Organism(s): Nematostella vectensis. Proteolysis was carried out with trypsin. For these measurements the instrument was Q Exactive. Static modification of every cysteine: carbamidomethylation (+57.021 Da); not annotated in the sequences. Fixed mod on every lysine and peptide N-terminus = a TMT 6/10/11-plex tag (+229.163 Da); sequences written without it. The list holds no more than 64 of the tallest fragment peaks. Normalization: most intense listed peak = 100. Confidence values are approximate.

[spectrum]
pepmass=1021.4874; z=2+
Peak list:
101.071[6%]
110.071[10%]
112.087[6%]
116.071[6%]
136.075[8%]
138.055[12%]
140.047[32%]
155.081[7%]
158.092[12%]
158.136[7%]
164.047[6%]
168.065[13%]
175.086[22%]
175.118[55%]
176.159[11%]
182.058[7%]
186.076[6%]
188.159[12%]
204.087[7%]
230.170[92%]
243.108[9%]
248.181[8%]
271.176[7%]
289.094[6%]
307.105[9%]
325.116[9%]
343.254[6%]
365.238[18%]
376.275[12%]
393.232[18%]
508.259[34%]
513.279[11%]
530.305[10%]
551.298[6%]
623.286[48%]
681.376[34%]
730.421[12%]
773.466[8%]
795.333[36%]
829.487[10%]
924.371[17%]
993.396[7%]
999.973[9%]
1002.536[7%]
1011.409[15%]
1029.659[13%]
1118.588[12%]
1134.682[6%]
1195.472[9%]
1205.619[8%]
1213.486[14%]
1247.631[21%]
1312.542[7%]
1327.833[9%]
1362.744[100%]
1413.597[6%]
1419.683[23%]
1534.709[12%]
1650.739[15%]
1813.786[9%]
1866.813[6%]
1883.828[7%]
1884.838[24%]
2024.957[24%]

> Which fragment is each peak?
175.118: y1 | 530.305: y4 | 730.421: y6 | 829.487: y7 | 1118.588: y9 | 1247.631: y10 | 1419.683: y12 | 1534.709: y13 | 393.232: b1 | 508.259: b2 | 623.286: b3 | 795.333: b5 | 924.371: b6 | 1011.409: b7 | 1213.486: b8 | 1312.542: b9 | 1413.597: b10 | 158.092: y1-NH3 | 271.176: y2-NH3 | 513.279: y4-NH3 | 993.396: b7-H2O | 1195.472: b8-H2O | 365.238: a1 | 243.108: int(NQ) | 101.071: Q immonium | 112.087: R-NH3 immonium | 136.075: Y immonium | 230.170: tag ion

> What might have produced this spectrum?
YDDGDESW[Oxidation]VTVNQLR, probable, 90%

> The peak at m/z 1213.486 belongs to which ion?
That's b8 at m/z 1213.486, in other words the first 8 residues (YDDGDESW), charge 1+.

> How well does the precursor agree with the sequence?
Computed m/z 1021.4869, giving +0.5 ppm error.